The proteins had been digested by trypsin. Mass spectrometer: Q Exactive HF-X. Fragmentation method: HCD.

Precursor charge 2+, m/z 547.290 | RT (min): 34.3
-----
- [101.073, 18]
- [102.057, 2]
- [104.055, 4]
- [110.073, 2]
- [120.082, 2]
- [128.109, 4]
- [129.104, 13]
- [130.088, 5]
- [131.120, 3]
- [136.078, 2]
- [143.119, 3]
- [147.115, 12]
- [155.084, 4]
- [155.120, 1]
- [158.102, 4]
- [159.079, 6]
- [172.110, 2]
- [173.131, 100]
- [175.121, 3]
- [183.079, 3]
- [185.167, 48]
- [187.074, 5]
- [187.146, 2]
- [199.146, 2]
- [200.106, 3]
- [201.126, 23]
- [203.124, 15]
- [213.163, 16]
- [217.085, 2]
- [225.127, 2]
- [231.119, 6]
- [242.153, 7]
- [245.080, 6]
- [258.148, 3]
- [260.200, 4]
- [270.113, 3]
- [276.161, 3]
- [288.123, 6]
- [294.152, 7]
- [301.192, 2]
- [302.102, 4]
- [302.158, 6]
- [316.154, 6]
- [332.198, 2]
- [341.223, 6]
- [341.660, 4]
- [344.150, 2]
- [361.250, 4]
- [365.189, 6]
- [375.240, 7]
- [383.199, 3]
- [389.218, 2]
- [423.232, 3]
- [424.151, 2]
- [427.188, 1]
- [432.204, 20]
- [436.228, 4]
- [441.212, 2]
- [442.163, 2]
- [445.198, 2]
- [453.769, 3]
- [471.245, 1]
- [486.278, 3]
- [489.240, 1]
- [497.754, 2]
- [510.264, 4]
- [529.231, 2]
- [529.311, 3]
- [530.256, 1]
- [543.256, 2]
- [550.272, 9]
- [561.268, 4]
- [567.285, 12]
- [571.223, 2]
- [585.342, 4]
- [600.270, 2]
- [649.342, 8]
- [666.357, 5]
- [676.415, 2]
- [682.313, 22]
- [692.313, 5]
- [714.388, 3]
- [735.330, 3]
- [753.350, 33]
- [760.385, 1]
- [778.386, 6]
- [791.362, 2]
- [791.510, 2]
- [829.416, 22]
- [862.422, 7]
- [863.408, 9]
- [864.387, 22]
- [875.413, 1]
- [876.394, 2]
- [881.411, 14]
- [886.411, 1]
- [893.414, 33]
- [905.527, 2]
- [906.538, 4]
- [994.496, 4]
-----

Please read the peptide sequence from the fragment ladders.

Precursor m/z = 547.290, charge = 2+, neutral mass = 1092.565 Da.

y series, C-terminal end first, starting from the mass of water plus a proton (19.018):
y1 147.115: +128.097 = K
y2 276.161: +129.046 = E
y3 423.232: +147.071 = F
y4 510.264: +87.032 = S
y5 567.285: +57.021 = G
y6 682.313: +115.028 = maybe D
y7 753.350: +71.037 = A
y8 881.411: +128.061 = Q
y9 994.496: +113.085 = L/I
Subtracting the last y ion from MH+: 99.08 = V

b fragments, read from the N-terminus, starting with one proton (1.007):
b2 213.163: +212.156 = maybe L/I + V; order not shown
b3 341.223: +128.060 = Q

Result: VLQA<115.028>GSFEK, incomplete where a mass is shown. L is written for L/I.

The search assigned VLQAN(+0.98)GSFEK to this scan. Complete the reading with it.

- N(+0.98): calculated 115.027, observed 115.028
The whole peptide comes to 1092.545 Da, against 1092.565 measured.

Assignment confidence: near certain
Assignments: 147.115 y1; 276.161 y2; 423.232 y3; 510.264 y4; 567.285 y5; 682.313 y6; 341.660 y6^2; 753.350 y7; 881.411 y8; 441.212 y8^2; 994.496 y9; 497.754 y9^2; 213.163 b2; 341.223 b3; 129.104 y1-18; 130.088 y1-17; 258.148 y2-18; 863.408 y8-18; 864.387 y8-17; 432.204 y8-18^2; 489.240 y9-17^2; 185.167 a2; 101.073 immonium Q; 102.057 immonium E; 120.082 immonium F